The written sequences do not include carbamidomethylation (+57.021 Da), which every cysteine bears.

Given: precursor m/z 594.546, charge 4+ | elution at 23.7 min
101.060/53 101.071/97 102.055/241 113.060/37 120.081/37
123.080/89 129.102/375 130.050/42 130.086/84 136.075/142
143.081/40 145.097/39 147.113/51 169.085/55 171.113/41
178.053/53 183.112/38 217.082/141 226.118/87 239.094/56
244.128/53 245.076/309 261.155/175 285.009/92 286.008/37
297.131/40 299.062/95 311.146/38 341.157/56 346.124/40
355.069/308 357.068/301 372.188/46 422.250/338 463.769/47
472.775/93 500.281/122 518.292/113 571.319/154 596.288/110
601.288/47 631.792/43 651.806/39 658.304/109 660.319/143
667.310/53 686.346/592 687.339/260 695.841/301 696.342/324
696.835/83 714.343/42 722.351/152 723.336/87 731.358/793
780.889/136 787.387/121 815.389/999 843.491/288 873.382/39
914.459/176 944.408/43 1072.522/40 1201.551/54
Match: TRLEADEVAAQLERCDKENK
Reliability: 0.99
Alternatives: n/a
Mods: only the fixed ones; Backbone bonds with an ion: 11 of 19; Source protein: Outer dense fiber protein 2 (ODF2, Q5BJF6); Organism: Homo sapiens; Observed mass: 2374.155 Da; Order taken from the database: T1-E4, L12-D16, K17-E18
What each peak is: 101.071 [Imm-Q], 102.055 [Imm-E], 129.102 [y1-H2O], 130.086 [y1-NH3], 143.081 [AA internal], 147.113 [y1], 171.113 [VA internal], 217.082 [DE-CO internal], 244.128 [y2-NH3], 245.076 [DE internal], 261.155 [y2], 372.188 [y3-H2O], 500.281 [b4], 518.292 [y4], 571.319 [b5], 596.288 [y9++], 651.806 [y10-NH3++], 660.319 [y10++], 686.346 [b6], 695.841 [y11++], 696.342 [y11++ M+1], 722.351 [y12-H2O++], 731.358 [y12++], 780.889 [y13++], 815.389 [b7], 914.459 [b8]

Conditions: Species of origin: Homo sapiens. The sample: material: ejaculated spermatozoa. The enzyme used for digestion was trypsin. For these spectra the fragmentation method was HCD.